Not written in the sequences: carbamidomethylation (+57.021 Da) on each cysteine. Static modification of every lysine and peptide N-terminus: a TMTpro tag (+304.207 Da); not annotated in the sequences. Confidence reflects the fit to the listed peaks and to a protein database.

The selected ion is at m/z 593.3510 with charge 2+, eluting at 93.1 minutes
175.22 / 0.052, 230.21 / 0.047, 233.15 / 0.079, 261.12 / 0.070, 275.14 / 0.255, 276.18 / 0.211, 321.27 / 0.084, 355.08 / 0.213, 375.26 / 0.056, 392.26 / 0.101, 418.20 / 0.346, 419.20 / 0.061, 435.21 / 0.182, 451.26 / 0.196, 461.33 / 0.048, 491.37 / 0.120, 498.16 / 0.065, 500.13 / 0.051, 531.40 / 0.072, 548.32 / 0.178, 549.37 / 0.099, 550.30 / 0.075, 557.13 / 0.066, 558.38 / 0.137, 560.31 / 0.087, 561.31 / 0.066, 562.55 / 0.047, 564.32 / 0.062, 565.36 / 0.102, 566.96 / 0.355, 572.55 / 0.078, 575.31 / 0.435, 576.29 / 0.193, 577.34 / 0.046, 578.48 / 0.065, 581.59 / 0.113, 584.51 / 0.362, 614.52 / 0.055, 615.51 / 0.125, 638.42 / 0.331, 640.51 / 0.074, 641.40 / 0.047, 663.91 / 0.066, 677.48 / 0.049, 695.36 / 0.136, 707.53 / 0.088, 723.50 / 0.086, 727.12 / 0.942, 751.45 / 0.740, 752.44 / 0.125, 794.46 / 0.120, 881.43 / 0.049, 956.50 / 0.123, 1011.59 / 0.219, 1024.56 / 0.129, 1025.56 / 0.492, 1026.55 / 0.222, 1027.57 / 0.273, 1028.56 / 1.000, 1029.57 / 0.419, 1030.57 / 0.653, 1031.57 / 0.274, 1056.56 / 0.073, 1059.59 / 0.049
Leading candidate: SVFIPYR
Probability correct: 95%
PTMs: only the fixed ones | Molecular formula: C51[13C]7H89N11[15N]2O13 | Error: -0.3 ppm | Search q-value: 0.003 | Organism: Homo sapiens | Precursor neutral mass: 1184.687 Da | Residues the ladder does not order: P5-Y6
Peak identities: y1 = 175.22, y3 = 435.21, y4 = 548.32, y4²⁺ = 275.14, y5 = 695.36, y6 = 794.46, b1 = 392.26, b2 = 491.37, b3 = 638.42, b4 = 751.45, b6 = 1011.59, y3-NH3 = 418.20, a4 = 723.50, parent-H2O²⁺ = 584.51, y3-NH3 iso1 = 419.20, b4 iso1 = 752.44

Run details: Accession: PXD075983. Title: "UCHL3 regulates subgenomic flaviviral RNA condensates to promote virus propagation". Biological source: Homo sapiens. Conditions of this sample: strain: HEK293; material: streptavidin pulldown of cell lysate; extract: biotinylated proteins (BASU proximity labelling, streptavidin enrichment); mixed conditions: ZIKV sfRNA-BoxB or control RNA motif, Zika virus or mock infection. The protease here was trypsin. Tandem mass spectra were obtained on Q Exactive HF by means of CID fragmentation. Fragment m/z values are accurate only to about 0.5.